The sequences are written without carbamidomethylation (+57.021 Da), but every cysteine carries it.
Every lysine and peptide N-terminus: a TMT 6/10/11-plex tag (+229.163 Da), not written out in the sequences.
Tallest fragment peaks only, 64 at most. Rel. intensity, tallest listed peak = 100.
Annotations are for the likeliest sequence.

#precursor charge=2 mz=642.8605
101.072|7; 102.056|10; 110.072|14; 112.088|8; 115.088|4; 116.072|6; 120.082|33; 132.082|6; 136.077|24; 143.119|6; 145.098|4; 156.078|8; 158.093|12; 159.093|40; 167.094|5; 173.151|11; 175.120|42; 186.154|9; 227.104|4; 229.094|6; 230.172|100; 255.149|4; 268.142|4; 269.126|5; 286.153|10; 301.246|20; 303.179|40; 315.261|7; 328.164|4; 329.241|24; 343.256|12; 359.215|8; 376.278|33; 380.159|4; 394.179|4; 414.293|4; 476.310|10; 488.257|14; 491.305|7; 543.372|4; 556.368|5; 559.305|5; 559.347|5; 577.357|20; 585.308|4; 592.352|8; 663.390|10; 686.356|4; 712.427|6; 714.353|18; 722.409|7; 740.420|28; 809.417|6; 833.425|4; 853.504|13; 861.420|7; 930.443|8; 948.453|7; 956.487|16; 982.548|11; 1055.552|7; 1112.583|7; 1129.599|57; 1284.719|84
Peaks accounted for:
- Q immonium, 101.072
- E immonium, 102.056
- R-NH3 immonium, 112.088
- F immonium, 120.082
- Y immonium, 136.077
- y1-NH3, 158.093
- y1, 175.120
- intact tag, 230.172
- y2-NH3, 286.153
- a1, 301.246
- y2, 303.179
- b1, 329.241
- b2, 476.310
- b3-H2O, 559.347
- b3, 577.357
- a4, 712.427
- b4-H2O, 722.409
- b4, 740.420
- y6, 809.417
- b5, 853.504
- y7, 956.487
- b6, 982.548
- parent, 1284.719
Interpretation: VFTYIEQR, probability 99%
Monoisotopic mass: 1283.7077 Da
Cleavages seen: 7 of 7
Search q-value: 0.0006
Specificity: one end was not made by the enzyme

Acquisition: The analysed material came from Cupriavidus necator H16. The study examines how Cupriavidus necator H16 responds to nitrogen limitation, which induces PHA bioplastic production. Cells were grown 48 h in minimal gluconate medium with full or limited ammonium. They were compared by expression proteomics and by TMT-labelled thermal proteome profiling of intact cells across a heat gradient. Sample conditions: strain: H16; material: cells. The protein sample was treated with trypsin for digestion. Spectrometer: Q Exactive. Fragment peaks have been charge-reduced to 1+ wherever their charge could be determined.